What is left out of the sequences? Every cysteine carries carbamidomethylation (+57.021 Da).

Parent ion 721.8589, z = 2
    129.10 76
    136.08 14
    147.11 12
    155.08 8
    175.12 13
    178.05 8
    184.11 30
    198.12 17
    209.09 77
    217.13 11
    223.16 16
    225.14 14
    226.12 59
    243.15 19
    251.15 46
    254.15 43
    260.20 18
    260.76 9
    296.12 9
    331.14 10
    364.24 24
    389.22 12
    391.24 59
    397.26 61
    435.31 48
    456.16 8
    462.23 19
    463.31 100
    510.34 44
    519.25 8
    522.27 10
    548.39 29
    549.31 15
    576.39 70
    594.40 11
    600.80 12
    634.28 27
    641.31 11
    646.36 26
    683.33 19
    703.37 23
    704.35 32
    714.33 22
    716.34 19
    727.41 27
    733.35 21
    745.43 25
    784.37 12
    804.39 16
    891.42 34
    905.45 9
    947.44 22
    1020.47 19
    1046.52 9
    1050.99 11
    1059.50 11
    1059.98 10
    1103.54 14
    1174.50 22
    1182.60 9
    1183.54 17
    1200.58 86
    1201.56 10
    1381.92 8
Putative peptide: NKPGVYTKVCNY
How sure: 0.99
Modifications: only the fixed ones
Formula: C64H99N17O19S
Theoretical neutral mass: 1441.7024 Da
Share of listed intensity explained: 19%
Backbone bonds with an ion: 8 of 11
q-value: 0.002
Precursor neutral mass: 1441.703 Da
Residues the ladder does not order: N1-K2, K8-V9, N11-Y12
Peak annotations:
136.08: Imm-Y
225.14: b(2)-H2O+
226.12: b(2)-NH3+
243.15: b(2)+
296.12: y(2)+
456.16: y(3)+
600.80: y(10)++
683.33: y(5)+
784.37: y(6)+
947.44: y(7)+
1046.52: y(8)+
1103.54: y(9)+
1183.54: y(10)-NH3+
1200.58: y(10)+

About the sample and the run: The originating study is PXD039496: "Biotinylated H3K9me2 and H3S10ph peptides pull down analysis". The sample was obtained from Mus musculus. Sample conditions: strain: EGFP-SSC cell line; material: spermatogonial stem cell lysate; treatment: H3S10ph peptide bait; time: 48 h differentiation co-culture; extract: biotin-streptavidin peptide pull-down, on-bead digest. The proteins had been digested by trypsin. Spectrometer: Orbitrap Fusion Lumos. Fragment m/z values are singly charged equivalents where a charge could be assigned, and as recorded otherwise.